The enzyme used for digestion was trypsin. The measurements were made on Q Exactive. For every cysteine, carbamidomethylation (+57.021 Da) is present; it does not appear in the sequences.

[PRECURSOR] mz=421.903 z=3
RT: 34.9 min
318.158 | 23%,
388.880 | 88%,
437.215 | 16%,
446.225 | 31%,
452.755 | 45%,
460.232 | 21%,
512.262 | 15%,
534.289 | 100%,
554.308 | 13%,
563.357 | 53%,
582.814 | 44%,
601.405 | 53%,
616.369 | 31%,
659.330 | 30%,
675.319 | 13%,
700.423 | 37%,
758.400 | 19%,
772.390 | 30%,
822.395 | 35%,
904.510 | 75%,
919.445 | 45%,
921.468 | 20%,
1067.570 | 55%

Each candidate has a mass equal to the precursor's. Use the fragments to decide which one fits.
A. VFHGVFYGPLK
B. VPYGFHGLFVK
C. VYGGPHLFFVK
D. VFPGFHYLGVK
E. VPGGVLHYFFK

Option B.

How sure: 99%
Marked peaks:
* 388.880 = y10^3
* 452.755 = y8^2
* 534.289 = y9^2
* 563.357 = y5
* 582.814 = y10^2
* 700.423 = y6
* 904.510 = y8
* 1067.570 = y9